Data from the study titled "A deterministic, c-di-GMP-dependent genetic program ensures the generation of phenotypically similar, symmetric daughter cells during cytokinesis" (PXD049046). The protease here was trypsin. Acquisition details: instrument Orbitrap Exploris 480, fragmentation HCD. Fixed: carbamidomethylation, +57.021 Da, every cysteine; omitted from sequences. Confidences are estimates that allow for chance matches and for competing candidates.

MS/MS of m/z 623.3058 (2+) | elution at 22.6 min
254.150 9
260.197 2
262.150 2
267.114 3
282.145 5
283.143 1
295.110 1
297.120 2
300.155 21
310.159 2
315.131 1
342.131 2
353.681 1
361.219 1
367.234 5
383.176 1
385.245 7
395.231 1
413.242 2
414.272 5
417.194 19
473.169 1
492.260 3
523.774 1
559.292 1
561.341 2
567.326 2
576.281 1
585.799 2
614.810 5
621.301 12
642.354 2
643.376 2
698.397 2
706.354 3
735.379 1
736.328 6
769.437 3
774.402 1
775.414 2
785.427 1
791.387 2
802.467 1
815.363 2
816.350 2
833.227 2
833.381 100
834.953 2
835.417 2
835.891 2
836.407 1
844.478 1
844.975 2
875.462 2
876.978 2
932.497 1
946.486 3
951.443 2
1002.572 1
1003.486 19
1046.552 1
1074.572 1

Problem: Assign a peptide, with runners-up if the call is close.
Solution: ELGLPDEMVSR
Posterior probability: 90%

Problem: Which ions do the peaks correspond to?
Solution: y2 +SR 262.150, y3 +V 361.219, y4 +M 492.260, y5 +E 621.301, y6 +D 736.328, y7 +P 833.381, y7 2+ 417.194, y9 +GL 1003.486, b3 +ELG 300.155, b4 +L 413.242, y7-H2O 815.363, y7-NH3 816.350, b3-H2O 282.145, b4-H2O 395.231, a4 385.245, internal PDE 342.131, internal PDEM 473.169